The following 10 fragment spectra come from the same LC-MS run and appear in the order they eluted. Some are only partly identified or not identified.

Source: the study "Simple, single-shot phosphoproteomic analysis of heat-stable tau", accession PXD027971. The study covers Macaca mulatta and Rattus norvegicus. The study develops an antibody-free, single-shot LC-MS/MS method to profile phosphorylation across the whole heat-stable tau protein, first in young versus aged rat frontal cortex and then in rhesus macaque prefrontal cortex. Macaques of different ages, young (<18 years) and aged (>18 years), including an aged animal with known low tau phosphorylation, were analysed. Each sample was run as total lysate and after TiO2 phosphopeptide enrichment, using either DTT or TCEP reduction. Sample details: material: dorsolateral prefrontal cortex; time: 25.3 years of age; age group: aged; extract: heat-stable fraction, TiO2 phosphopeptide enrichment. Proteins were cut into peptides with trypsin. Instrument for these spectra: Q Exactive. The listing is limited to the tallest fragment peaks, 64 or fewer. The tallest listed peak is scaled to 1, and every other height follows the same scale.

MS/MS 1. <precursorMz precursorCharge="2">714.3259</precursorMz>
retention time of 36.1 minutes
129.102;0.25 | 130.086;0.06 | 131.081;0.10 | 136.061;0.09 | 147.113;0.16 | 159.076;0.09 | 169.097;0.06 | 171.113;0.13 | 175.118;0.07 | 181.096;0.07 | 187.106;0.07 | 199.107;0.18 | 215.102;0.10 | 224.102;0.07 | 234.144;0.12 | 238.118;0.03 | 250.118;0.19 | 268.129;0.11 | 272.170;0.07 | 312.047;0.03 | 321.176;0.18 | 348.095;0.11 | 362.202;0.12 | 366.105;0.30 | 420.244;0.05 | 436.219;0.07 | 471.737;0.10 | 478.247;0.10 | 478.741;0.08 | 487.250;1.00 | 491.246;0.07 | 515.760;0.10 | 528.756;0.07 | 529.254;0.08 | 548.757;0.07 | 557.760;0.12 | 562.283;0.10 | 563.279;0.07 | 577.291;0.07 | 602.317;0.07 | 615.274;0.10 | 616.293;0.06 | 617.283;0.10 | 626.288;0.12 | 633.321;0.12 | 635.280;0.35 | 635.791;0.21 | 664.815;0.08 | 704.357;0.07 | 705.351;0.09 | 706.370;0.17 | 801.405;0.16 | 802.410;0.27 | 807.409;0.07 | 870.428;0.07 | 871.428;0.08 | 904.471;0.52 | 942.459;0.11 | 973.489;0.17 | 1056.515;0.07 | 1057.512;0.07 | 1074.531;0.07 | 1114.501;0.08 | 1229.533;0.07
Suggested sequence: SAPTS[Phospho]PTATNVSSK - 98%
Calculated monoisotopic mass: 1426.6341 Da; Intensity explained: 42%; Order taken from the database: S1-A2, P3-S5, P6-T7, A8-N10
Annotated peaks:
147.11  y_1
234.14  y_2
321.18  y_3
420.24  y_4
706.37  y_7
904.47  y_9
159.08  b_2
129.10  y_1-H2O
130.09  y_1-NH3
973.49  y_10-H3PO4
487.25  y_10-H3PO4²⁺
1074.53  y_11-H3PO4
626.29  y_12-H2O²⁺
238.12  b_3-H2O
131.08  a_2
348.10  int. PTS[Phospho]-H2O
366.11  int. PTS[Phospho]

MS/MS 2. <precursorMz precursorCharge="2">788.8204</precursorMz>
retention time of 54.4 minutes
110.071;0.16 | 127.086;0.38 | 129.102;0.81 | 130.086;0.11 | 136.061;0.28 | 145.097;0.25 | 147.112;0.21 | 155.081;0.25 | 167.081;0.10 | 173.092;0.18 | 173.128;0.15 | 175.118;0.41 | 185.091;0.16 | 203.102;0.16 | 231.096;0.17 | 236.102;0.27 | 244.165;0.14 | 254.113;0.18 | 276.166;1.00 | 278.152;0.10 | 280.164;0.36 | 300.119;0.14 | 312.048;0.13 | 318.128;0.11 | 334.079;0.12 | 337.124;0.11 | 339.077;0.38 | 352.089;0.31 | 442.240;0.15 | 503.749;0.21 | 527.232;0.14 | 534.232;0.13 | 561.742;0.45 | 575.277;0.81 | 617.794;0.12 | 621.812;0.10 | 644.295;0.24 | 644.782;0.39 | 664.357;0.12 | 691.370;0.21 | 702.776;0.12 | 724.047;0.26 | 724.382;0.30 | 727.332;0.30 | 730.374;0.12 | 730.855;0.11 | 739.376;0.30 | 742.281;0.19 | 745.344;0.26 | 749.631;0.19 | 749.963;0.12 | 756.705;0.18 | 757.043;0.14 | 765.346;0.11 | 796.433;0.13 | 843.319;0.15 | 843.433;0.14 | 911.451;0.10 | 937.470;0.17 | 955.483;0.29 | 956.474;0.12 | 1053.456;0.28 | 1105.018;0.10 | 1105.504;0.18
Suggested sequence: TAPSS[Phospho]PLTS[Phospho]PSDTR - 95%
Calculated monoisotopic mass: 1575.6219 Da; Intensity explained: 38%; Order taken from the database: T1-A2, P3-S5, P6-L7, P10-D12
Annotated peaks:
175.12  y_1
276.17  y_2
575.28  y_5
742.28  y_6
843.32  y_7
1053.46  y_9
527.23  y_9²⁺
702.78  y_12²⁺
173.09  b_2
644.30  y_6-H3PO4
745.34  y_7-H3PO4
955.48  y_9-H3PO4
561.74  y_10-H3PO4²⁺
155.08  b_2-H2O
145.10  a_2
300.12  int. PSD
334.08  int. PSS[Phospho]-H2O
352.09  int. PSS[Phospho]

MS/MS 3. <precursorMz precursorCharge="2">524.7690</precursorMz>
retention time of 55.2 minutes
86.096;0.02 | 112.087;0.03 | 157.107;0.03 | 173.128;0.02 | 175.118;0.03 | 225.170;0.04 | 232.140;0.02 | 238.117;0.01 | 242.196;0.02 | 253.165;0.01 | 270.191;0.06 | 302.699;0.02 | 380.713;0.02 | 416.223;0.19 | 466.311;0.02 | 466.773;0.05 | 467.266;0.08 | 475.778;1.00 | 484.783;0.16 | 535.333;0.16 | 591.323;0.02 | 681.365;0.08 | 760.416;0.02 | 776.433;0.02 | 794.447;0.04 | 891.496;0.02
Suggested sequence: RLPVS[Phospho]PSGR - 99%
Calculated monoisotopic mass: 1047.5226 Da; Intensity explained: 79%; Order taken from the database: R1-L2, P3-V4, P6-S7
Annotated peaks:
175.12  y_1
232.14  y_2
416.22  y_4
270.19  b_2
466.31  b_4
157.11  y_1-H2O
681.37  y_7-H3PO4
794.45  y_8-H3PO4
253.17  b_2-NH3
535.33  b_5-H3PO4
776.43  b_8-H3PO4
242.20  a_2
475.78  prec-H3PO4²⁺
86.10  Imm-L/I
112.09  Imm-R-NH3

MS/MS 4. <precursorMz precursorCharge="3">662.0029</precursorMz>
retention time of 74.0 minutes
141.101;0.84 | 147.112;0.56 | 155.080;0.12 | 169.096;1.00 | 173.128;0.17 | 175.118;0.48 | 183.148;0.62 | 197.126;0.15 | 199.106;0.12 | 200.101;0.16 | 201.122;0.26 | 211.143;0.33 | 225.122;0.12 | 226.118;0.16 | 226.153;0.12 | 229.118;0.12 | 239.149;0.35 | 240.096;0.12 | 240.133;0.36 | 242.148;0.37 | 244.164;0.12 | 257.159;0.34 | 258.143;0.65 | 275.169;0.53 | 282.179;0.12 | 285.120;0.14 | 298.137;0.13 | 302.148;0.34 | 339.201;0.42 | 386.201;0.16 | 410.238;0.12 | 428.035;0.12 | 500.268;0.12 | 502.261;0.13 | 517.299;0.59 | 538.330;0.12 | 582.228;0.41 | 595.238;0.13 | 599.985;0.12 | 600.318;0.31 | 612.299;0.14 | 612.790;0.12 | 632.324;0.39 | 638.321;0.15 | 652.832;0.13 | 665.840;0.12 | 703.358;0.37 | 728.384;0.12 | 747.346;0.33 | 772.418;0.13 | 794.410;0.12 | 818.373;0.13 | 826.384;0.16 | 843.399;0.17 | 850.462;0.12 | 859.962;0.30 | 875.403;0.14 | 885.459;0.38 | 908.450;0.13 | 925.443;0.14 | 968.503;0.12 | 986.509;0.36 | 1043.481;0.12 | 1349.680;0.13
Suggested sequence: APLQKPHQTS[Phospho]LADLEQK - 90%; alternatively APLQKPHQT[Phospho]SLADLEQK - 10%
These differ only in where the modification sits.
Calculated monoisotopic mass: 1982.9827 Da; Intensity explained: 58%; Order taken from the database: P6-L11, L14-E15
Annotated peaks (best match):
147.11  y_1
275.17  y_2
517.30  y_4
632.32  y_5
703.36  y_6
908.45  y_15²⁺
638.32  y_16³⁺
169.10  b_2
282.18  b_3
410.24  b_4
538.33  b_5
257.16  y_2-H2O
258.14  y_2-NH3
386.20  y_3-H2O
500.27  y_4-NH3
885.46  y_8-H3PO4
986.51  y_9-H3PO4
843.40  y_14-NH3²⁺
141.10  a_2
183.15  int. PL-CO
201.12  int. DL-CO
211.14  int. PL
226.15  int. KP
229.12  int. DL
242.15  int. LQ
339.20  int. PLQ

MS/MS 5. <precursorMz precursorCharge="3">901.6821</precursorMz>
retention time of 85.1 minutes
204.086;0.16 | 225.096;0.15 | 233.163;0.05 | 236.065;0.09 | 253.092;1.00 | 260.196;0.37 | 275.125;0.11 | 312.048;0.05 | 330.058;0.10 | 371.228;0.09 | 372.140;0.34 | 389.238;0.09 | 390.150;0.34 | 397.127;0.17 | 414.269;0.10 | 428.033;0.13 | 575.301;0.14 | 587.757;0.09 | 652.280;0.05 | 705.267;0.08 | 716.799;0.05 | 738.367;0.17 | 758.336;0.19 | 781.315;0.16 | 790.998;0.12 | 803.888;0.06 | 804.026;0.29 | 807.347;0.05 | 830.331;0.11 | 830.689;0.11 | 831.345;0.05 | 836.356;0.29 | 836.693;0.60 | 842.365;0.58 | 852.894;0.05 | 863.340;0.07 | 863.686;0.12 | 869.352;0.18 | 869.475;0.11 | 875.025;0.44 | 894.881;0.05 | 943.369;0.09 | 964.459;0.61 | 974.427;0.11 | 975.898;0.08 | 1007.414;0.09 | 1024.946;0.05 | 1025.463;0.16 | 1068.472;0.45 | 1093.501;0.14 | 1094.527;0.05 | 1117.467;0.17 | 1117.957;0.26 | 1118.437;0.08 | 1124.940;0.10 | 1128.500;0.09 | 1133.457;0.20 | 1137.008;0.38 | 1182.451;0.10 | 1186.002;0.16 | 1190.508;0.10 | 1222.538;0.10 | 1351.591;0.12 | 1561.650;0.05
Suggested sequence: DHHS[Phospho]THYRAS[Phospho]EEEPEYGEEIK - 55%; alternatively DHHST[Phospho]HYRAS[Phospho]EEEPEYGEEIK - 15%; alternatively DHHS[Phospho]T[Phospho]HYRASEEEPEYGEEIK - 10%; alternatively DHHS[Phospho]THY[Phospho]RASEEEPEYGEEIK - 10%
These differ only in where the modification sits.
Annotated peaks (best match):
260.20  y_2
389.24  y_3
575.30  y_5
738.37  y_6
964.46  y_8
1093.50  y_9
1222.54  y_10
1351.59  y_11
863.34  y_20³⁺
253.09  b_2
390.15  b_3
371.23  y_3-H2O
974.43  y_16-H3PO4²⁺
372.14  b_3-H2O
225.10  a_2
705.27  int. PEYGEE

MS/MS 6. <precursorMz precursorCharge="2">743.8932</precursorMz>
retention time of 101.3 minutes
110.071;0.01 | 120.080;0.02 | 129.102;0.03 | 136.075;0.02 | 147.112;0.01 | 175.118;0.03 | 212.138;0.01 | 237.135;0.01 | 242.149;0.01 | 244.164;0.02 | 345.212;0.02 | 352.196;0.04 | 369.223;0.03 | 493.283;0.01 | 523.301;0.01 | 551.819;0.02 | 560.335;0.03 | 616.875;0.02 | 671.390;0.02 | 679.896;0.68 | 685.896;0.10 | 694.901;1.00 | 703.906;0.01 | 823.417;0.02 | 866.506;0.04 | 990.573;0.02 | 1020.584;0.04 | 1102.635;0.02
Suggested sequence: S[Phospho]SLPRPSSILPPR - 65%; alternatively SS[Phospho]LPRPSSILPPR - 25%
These differ only in where the modification sits.
Annotated peaks (best match):
175.12  y_1
369.22  y_3
866.51  y_8
560.34  y_10²⁺
616.88  y_11²⁺
352.20  y_3-NH3
1102.64  y_10-NH3
551.82  y_10-NH3²⁺
523.30  b_5-H3PO4
1020.58  b_10-H3PO4
694.90  prec-H3PO4²⁺

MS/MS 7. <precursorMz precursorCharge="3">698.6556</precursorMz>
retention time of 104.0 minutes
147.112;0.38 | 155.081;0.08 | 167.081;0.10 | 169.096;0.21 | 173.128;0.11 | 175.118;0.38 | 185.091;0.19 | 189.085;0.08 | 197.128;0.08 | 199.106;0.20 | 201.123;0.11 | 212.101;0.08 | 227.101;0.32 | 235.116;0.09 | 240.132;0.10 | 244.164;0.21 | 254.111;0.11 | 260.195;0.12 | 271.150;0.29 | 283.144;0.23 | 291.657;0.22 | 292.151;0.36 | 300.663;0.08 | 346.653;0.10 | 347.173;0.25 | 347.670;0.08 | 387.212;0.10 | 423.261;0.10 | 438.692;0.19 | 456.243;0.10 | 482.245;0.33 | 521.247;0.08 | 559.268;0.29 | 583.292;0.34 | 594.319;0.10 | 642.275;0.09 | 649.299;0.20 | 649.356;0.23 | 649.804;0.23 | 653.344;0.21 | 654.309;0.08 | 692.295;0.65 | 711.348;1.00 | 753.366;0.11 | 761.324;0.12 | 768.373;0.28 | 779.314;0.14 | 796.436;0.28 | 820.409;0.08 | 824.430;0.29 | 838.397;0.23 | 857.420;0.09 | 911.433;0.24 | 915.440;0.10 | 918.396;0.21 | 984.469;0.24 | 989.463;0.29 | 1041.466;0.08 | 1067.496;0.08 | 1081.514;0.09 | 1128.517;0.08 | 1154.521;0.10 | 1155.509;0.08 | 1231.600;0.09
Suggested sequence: RNPNTQLSTS[Phospho]FDETYIK - 40%; alternatively RNPNTQLS[Phospho]TSFDETYIK - 35%; alternatively RNPNTQLST[Phospho]SFDETYIK - 20%
These differ only in where the modification sits.
Annotated peaks (best match):
147.11  y_1
260.20  y_2
423.26  y_3
653.34  y_5
768.37  y_6
915.44  y_7
692.30  y_11²⁺
271.15  b_2
482.25  b_4
583.29  b_5
292.15  b_5²⁺
711.35  b_6
824.43  b_7
984.47  y_8-H3PO4
283.14  b_5-H2O²⁺
347.17  b_6-H2O²⁺
347.67  b_6-NH3²⁺
796.44  a_7
173.13  int. LS-CO
189.09  int. ST
201.12  int. LS
212.10  int. NP

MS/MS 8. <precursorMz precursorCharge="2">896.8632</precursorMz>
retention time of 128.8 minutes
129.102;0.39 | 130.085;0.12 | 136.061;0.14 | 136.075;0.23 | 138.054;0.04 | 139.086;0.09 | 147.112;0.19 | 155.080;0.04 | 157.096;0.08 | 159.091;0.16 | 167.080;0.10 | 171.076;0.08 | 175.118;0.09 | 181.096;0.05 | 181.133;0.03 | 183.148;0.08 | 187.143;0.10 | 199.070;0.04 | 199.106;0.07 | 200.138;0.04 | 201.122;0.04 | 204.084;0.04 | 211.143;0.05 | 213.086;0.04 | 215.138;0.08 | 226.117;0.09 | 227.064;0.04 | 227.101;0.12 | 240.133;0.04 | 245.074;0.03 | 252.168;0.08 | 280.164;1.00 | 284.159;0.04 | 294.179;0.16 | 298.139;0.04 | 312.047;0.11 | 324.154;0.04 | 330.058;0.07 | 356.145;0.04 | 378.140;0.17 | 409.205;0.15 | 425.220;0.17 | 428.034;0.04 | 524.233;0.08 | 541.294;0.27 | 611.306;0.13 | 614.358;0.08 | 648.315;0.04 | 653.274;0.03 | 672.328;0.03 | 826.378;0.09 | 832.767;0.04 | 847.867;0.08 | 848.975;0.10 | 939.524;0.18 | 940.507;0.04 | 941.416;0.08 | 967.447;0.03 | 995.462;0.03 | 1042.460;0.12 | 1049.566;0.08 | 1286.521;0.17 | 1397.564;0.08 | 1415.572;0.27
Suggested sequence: S[Phospho]PLEDETDNTWMFK - 99%
Calculated monoisotopic mass: 1791.7063 Da; Intensity explained: 57%; Order taken from the database: S1-L3, D5-E6, N9-T10
Annotated peaks:
147.11  y_1
294.18  y_2
425.22  y_3
611.31  y_4
826.38  y_6
941.42  y_7
1042.46  y_8
1286.52  y_10
1415.57  y_11
378.14  b_3
129.10  y_1-H2O
130.09  y_1-NH3
1397.56  y_11-H2O
167.08  b_2-H3PO4
280.16  b_3-H3PO4
409.21  b_4-H3PO4
524.23  b_5-H3PO4
653.27  b_6-H3PO4
847.87  prec-H3PO4²⁺
183.15  int. PL-CO
211.14  int. PL
227.06  int. ED-H2O
245.07  int. ED
159.09  Imm-W

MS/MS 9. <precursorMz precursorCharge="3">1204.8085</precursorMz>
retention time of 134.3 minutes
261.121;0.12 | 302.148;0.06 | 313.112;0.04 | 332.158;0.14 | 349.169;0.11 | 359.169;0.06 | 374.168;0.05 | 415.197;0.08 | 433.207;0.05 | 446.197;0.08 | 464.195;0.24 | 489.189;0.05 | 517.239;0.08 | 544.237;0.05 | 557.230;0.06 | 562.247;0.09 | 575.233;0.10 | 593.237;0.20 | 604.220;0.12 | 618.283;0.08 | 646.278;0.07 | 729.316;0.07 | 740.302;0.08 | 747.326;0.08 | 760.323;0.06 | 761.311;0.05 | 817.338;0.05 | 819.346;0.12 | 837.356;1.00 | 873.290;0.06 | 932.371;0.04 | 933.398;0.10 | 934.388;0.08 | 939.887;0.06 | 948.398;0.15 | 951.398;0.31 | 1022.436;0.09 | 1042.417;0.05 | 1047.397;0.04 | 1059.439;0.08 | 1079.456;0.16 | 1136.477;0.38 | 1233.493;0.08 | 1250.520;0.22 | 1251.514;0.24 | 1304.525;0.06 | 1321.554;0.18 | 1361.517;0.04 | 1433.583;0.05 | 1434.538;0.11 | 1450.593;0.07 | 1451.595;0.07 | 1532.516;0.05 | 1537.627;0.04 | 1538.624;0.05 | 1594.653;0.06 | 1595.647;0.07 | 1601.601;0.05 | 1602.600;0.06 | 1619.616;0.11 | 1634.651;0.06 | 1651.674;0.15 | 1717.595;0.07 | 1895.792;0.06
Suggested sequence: GQPYATEWS[Phospho]DDESGNPFGGSEANGGANPFEDDSK - 65%; alternatively GQPYATEWSDDES[Phospho]GNPFGGSEANGGANPFEDDSK - 35%
These differ only in where the modification sits.
Source protein: Protein kinase C and casein kinase substrate in neurons protein 1 (PACSIN1, G7MRS0)
Annotated peaks (best match):
349.17  y_3
464.20  y_4
593.24  y_5
740.30  y_6
837.36  y_7
951.40  y_8
1022.44  y_9
1079.46  y_10
1136.48  y_11
1250.52  y_12
1321.55  y_13
1450.59  y_14
1537.63  y_15
1594.65  y_16
1651.67  y_17
1895.79  y_19
948.40  y_19²⁺
446.20  b_4
517.24  b_5
618.28  b_6
747.33  b_7
933.40  b_8
1717.60  b_15
819.35  y_7-H2O
1233.49  y_12-NH3
1304.53  y_13-NH3
1433.58  y_14-NH3
1634.65  y_17-NH3
817.34  y_17-H2O²⁺
939.89  y_19-NH3²⁺
729.32  b_7-H2O
1361.52  b_12-H3PO4
1619.62  b_15-H3PO4
261.12  int. PY
302.15  int. PFG
332.16  int. PYA
359.17  int. NPF
374.17  int. PFE
433.21  int. PYAT
562.25  int. PYATE
604.22  int. PFEDD
1251.51  y_12 iso1
1451.60  y_14 iso1
1538.62  y_15 iso1
1595.65  y_16 iso1

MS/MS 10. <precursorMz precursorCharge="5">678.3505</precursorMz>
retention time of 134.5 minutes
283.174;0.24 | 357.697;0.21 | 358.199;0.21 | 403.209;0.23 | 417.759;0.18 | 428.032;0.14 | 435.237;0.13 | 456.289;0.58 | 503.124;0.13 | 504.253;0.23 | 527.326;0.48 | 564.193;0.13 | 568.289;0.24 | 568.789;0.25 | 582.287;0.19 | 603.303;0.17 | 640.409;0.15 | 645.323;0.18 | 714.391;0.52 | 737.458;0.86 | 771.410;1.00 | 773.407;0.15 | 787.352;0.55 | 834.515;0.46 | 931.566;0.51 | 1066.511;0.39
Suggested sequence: LPPGKPGVGDVSRPFS[Phospho]PPIHSSS[Phospho]PPPIAPLAR - 25%; alternatively LPPGKPGVGDVSRPFS[Phospho]PPIHS[Phospho]SSPPPIAPLAR - 10%; alternatively LPPGKPGVGDVS[Phospho]RPFSPPIHSSS[Phospho]PPPIAPLAR - 5%; alternatively LPPGKPGVGDVSRPFS[Phospho]PPIHSS[Phospho]SPPPIAPLAR - 5%; alternatively something unlisted - 55%
These differ only in where the modification sits.
Annotated peaks (best match):
456.29  y_4
527.33  y_5
640.41  y_6
737.46  y_7
834.52  y_8
417.76  y_8²⁺
931.57  y_9
283.17  int. PGK